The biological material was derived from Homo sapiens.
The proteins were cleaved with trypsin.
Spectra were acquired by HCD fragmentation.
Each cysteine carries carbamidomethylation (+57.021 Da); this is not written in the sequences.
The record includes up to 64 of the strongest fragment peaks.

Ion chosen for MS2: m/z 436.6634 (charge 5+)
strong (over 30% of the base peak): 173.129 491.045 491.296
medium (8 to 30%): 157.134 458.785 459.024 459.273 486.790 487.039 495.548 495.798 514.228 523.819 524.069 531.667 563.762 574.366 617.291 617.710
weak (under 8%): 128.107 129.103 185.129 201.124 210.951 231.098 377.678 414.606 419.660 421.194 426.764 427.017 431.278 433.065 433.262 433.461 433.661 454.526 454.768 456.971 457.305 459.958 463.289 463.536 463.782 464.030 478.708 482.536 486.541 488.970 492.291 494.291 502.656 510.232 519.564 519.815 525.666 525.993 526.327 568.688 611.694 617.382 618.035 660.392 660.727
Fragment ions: [(456.971, "y11+++"), (502.656, "y12+++"), (531.667, "y13+++"), (574.366, "y14+++"), (617.382, "y15+++"), (660.392, "y16+++"), (201.124, "b2"), (129.103, "y1-H2O"), (173.129, "a2"), (433.065, "precursor-H2O^5"), (433.262, "precursor-NH3^5"), (433.461, "precursor-NH3^5 M+1"), (433.661, "precursor-NH3^5 M+2"), (457.305, "y11+++ M+1"), (660.727, "y16+++ M+1")]
Proposed peptide: SLEEKSHKRNSVRLVIRK (0.90)
Modifications: none | Bonds covered: 6 of 17 | Protein: Beta-arrestin-2 (ARRB2, P32121) | Stretches of unproven order: S1-L2, K8-K18